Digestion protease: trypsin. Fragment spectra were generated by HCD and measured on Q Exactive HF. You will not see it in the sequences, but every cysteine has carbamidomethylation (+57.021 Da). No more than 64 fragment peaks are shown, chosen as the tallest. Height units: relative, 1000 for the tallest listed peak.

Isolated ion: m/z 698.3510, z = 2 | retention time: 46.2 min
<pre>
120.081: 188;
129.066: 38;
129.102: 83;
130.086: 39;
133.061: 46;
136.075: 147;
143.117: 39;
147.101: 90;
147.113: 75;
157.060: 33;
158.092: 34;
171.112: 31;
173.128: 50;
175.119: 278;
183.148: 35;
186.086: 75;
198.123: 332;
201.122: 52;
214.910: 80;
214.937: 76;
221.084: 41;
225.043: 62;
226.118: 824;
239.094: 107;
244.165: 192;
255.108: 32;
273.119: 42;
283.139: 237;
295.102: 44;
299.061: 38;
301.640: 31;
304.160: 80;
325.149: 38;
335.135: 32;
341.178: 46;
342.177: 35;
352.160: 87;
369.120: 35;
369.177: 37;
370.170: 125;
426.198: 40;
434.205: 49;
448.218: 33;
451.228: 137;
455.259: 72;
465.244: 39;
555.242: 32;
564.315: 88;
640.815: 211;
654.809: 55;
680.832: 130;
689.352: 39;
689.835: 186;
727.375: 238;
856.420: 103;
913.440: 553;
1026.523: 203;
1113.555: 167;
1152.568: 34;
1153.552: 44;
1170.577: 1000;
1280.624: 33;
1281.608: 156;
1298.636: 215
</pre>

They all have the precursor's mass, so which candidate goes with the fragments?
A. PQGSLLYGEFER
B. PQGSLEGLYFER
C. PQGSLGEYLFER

Selected: C, PQGSLGEYLFER.

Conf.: confident
Assignments: 175.119 y1+, 304.160 y2+, 451.228 y3+, 564.315 y4+, 727.375 y5+, 856.420 y6+, 913.440 y7+, 1026.523 y8+, 1113.555 y9+, 1170.577 y10+, 1298.636 y11+, 226.118 b2+, 283.139 b3+, 370.170 b4+, 158.092 y1-NH3+, 434.205 y3-NH3+, 448.218 y7-H2O++, 1152.568 y10-H2O+, 1153.552 y10-NH3+, 1280.624 y11-H2O+, 1281.608 y11-NH3+, 640.815 y11-H2O++, 352.160 b4-H2O+, 465.244 b5-H2O+, 198.123 a2+, 342.177 a4+, 689.835 precursor-NH3++, 143.117 int. LG-CO, 171.112 int. LG, 173.128 int. SL-CO, 186.086 int. QG, 201.122 int. SL, 255.108 int. QGS-H2O, 273.119 int. QGS, 120.081 immonium F, 136.075 immonium Y